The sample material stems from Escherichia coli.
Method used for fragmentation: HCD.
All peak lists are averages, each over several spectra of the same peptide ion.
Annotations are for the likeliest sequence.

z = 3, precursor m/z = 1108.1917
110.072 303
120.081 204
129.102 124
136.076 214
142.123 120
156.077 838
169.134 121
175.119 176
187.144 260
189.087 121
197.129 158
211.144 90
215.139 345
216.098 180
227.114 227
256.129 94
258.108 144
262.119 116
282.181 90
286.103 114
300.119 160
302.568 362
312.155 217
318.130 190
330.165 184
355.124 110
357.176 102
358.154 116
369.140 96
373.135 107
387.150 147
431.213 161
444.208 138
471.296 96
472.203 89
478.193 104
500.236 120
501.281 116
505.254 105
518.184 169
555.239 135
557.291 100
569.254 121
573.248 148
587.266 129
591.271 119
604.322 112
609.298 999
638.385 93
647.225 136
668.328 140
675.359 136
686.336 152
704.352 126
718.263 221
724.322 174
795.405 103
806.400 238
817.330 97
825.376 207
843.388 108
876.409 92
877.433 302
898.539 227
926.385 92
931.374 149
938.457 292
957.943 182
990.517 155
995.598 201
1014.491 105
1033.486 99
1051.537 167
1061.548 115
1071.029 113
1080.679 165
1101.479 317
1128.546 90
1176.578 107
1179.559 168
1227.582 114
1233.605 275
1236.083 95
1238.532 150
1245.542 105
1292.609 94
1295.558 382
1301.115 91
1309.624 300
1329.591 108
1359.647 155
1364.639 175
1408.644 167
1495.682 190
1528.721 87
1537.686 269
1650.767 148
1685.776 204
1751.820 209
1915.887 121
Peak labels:
ion	m/z
imm(H)	110.072
imm(F)	120.081
imm(Y)	136.076
y1	156.077
a2	187.144
int TS	189.087
b2-H2O	197.129
b2	215.139
y2	227.114
int TDT-H2O	300.119
b3-H2O	312.155
int TDT	318.130
b3	330.165
y3	358.154
b4	431.213
b5-H2O	500.236
y4	518.184
b6-H2O	587.266
y5	647.225
b7-H2O	686.336
b7	704.352
y6	718.263
y7	817.330
y16²⁺	876.409
y8	931.374
y17²⁺	957.943
y18²⁺	1014.491
y19²⁺	1071.029
y10	1101.479
y20²⁺	1128.546
y22-H2O²⁺	1227.582
y11	1238.532
y23-H2O²⁺	1301.115
y24²⁺	1359.647
y14	1537.686
y15	1650.767
y16	1751.820
Proposed peptide: ITDTSSVFN[Deamidated]TDLLYTIELGHGLNVAEC[Carbamidomethyl]MAH, 99%
Formula: C144H224N36O50S2 | Calculated monoisotopic mass: 3321.5533 Da | Bonds covered: 22 of 29 | Source protein: Fumarate reductase flavoprotein subunit (frdA, P00363) | Taxon: Escherichia coli | Order taken from the database: I1-T2, F8-T10, E17-G19, G21-L22